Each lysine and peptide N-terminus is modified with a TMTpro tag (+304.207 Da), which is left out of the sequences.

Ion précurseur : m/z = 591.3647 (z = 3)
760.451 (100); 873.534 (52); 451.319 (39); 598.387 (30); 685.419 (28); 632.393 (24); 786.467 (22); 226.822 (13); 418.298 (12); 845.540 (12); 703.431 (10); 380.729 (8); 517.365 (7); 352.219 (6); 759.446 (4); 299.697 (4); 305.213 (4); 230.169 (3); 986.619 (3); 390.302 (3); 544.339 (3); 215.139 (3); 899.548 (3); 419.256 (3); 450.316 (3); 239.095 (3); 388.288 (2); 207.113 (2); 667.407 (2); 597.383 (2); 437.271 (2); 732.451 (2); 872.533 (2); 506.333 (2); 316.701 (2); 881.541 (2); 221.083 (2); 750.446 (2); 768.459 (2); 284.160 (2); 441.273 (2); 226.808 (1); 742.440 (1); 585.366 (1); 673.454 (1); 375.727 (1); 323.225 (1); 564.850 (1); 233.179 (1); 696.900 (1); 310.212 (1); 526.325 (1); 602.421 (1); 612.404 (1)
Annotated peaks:
- internal LT, 215.139
- y(2)²⁺, 299.697
- intact tag, 305.213
- a(1), 390.302
- b(1), 418.298
- y(5)-H2O²⁺, 441.273
- y(1), 451.319
- b(2), 517.365
- y(7)-H2O²⁺, 526.325
- p-H2O³⁺, 585.366
- y(2), 598.387
- b(3), 632.393
- y(3)-H2O, 667.407
- y(3), 685.419
- b(4), 703.431
- a(5), 732.451
- b(5)-H2O, 742.440
- b(5), 760.451
- y(4)-H2O, 768.459
- y(4), 786.467
- a(6), 845.540
- b(6), 873.534
- y(5)-H2O, 881.541
- y(5), 899.548
- b(7), 986.619
Best candidate: LVDAGLLTSFK
Certainty: firm
Elemental formula: C70[13C]14H140N14[15N]4O22
Theoretical neutral mass: 1771.0741 Da
Explained intensity: 83%
Bonds covered: 10 of 10
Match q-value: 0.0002
Source protein: Transcriptional regulator (Bd1163, Q6MNS4)
Taxon: Bdellovibrio bacteriovorus
Measured neutral mass: 1771.072 Da
Order not shown by the fragments: none

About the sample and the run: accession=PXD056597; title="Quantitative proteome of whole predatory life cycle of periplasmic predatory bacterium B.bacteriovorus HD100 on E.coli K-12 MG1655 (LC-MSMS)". Taxonomy: Bdellovibrio bacteriovorus HD100. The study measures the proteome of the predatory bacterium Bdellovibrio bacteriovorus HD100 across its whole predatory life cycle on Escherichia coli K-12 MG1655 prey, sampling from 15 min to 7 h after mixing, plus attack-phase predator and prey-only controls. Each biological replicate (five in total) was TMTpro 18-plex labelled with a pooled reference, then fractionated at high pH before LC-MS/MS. The sample: strain: HD100 and K-12 MG1655; material: cell pellet; genotype: wild type; medium: Ca/HEPES buffer. Protein cleavage by trypsin. The measurements were made on Orbitrap Fusion Lumos.